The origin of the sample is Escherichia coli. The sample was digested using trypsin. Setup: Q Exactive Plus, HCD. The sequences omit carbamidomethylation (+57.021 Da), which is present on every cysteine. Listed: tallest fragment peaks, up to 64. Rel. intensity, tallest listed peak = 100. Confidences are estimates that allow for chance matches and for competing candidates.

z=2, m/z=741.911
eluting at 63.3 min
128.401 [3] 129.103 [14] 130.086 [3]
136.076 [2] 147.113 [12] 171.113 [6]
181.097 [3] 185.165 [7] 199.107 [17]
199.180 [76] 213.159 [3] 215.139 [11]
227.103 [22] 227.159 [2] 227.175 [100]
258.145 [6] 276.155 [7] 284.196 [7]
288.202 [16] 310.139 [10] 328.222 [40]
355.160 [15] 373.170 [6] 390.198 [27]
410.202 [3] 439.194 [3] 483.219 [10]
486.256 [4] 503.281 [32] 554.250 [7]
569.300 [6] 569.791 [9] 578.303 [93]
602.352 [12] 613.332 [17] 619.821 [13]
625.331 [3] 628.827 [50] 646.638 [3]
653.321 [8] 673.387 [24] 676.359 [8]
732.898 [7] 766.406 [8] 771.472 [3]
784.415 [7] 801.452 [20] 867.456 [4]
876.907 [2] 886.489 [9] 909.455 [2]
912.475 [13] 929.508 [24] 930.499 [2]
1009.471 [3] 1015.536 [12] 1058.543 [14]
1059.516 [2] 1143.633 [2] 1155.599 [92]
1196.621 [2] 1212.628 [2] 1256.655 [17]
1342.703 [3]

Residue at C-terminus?
It is lysine (K).

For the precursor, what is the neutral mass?
Taking the proton mass 1.00728 off the m/z and then multiplying by 2 gives 1481.807 Da.

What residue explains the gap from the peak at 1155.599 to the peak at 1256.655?
Gap of 101.056 observed, consistent with residue mass 101.048 for threonine (T).

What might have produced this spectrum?
LLTPEQQAVLNEK 99%

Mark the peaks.
129.103 is y1-H2O, 130.086 is y1-NH3, 147.113 is y1, 171.113 is internal AV, 181.097 is internal TP-H2O, 185.165 is internal VL-CO, 199.107 is internal TP, 199.180 is a2, 213.159 is internal VL, 215.139 is internal LT, 227.103 is internal PE, 227.175 is b2, 258.145 is y2-H2O, 276.155 is y2, 284.196 is internal AVL, 328.222 is b3, 355.160 is internal PEQ, 373.170 is y3-NH3, 390.198 is y3, 483.219 is internal PEQQ, 486.256 is y4-NH3, 503.281 is y4, 569.300 is y10-H2O^2, 569.791 is y10-NH3^2, 578.303 is y10^2, 602.352 is y5, 619.821 is y11-H2O^2, 628.827 is y11^2, 653.321 is internal PEQQAV, 673.387 is y6, 676.359 is y12-H2O^2, 784.415 is y7-NH3, 801.452 is y7, 912.475 is y8-NH3, 929.508 is y8, 1058.543 is y9, 1155.599 is y10, 1256.655 is y11

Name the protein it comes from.
Periplasmic protein CpxP (cpxP, P0AE85), residues 123 to 135.

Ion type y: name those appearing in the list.
y1, y2, y3, y4, y5, y6, y7, y8, y9, y10 and y11.

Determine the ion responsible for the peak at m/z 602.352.
The identity of the m/z 602.352 peak is y5: the last 5 residues (VLNEK), charge 1+.